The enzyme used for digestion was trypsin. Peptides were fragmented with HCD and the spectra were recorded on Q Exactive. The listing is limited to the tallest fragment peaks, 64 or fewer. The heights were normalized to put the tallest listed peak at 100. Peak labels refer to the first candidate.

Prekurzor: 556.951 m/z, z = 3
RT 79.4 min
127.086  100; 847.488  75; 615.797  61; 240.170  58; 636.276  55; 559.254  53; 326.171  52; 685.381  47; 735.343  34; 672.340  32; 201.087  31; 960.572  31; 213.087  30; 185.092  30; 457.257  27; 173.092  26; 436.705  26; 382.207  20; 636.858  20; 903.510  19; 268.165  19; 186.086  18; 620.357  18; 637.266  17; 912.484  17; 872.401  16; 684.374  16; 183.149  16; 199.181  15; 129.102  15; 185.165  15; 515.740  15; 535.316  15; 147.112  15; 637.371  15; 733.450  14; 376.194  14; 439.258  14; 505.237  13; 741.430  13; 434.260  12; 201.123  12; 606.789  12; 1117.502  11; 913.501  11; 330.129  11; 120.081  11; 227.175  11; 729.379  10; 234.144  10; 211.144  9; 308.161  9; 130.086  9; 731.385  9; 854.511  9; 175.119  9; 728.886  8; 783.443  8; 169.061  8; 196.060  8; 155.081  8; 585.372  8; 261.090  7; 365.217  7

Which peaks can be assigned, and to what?
175.119 -> y1 +R; 376.194 -> y4 +GSG; 505.237 -> y5 +E; 636.276 -> y6 +M; 735.343 -> y7 +V; 872.401 -> y8 +H; 436.705 -> y8^2; 515.740 -> y10^2 +GT; 1117.502 -> y11 +S; 559.254 -> y11^2; 615.797 -> y12^2 +L; 672.340 -> y13^2 +L; 728.886 -> y14^2 +L; 213.087 -> b2 +DP; 326.171 -> b3 +L; 439.258 -> b4 +L; 606.789 -> y12-18^2; 308.161 -> b3-18; 185.092 -> a2

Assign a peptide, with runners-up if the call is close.
DPLLLSGTHVMEGSGR (prob. 99%)

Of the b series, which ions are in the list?
b2, b3 and b4.

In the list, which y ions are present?
y1, y4, y5, y6, y7, y8, y10, y11, y12, y13 and y14.

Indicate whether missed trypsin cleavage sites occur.
There are none.